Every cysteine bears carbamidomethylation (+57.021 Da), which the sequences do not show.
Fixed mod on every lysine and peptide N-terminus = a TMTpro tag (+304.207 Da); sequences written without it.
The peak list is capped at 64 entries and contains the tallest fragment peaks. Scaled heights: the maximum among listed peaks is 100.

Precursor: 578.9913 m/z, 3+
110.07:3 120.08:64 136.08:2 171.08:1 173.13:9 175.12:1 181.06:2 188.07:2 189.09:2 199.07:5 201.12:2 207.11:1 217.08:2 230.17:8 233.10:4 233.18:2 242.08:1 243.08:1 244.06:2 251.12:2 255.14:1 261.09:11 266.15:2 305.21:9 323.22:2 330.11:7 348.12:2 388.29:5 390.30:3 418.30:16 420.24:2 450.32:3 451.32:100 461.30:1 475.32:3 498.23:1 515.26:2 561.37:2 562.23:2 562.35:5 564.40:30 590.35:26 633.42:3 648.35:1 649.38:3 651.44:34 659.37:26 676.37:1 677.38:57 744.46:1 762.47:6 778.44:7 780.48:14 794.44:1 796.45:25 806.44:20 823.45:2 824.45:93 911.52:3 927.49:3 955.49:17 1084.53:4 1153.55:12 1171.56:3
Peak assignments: 451.32 = y1 | 824.45 = b5 | 120.08 = immonium F | 677.38 = b4 | 651.44 = y3 | 564.40 = y2 | 590.35 = b3 | 659.37 = b4-H2O | 796.45 = a5 | 806.44 = b5-H2O | 955.49 = b6 | 418.30 = b1 | 780.48 = y4 | 1153.55 = b8-H2O | 261.09 = ME internal | 173.13 = SL-CO internal | 305.21 = whole tag | 330.11 = MES-H2O internal | 762.47 = y4-H2O | 562.35 = a3 | 199.07 = ES-H2O internal | 233.10 = ME-CO internal | 1084.53 = b7 | 649.38 = a4 | 927.49 = a6 | 390.30 = a1 | 475.32 = b2 | 911.52 = y5 | 1171.56 = b8 | 633.42 = y3-H2O | 217.08 = ES internal | 348.12 = MES internal | 189.09 = ES-CO internal | 201.12 = SL internal | 243.08 = ME-H2O internal
Peptide call: IGDSFMESLK, 99%
Modified residues: only the fixed ones
Monoisotopic mass: 1733.9519 Da
Error: +0.1 ppm
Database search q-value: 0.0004
Source protein: Calponin (CNN1, A0A9F2NI02)
Location: 46-55
Protein's organism: Python bivittatus
Order not fixed by the main ion series: none

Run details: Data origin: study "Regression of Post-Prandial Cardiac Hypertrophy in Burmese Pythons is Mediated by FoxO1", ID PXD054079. Sample origin: Python bivittatus. The sample: material: heart ventricle tissue; mixed: pooled feeding timepoints (TMT multiplex). Protein cleavage by trypsin. Instrument | Q Exactive HF-X. These are deconvoluted peaks, so an ion of higher charge, the precursor included, can appear at its 1+ m/z.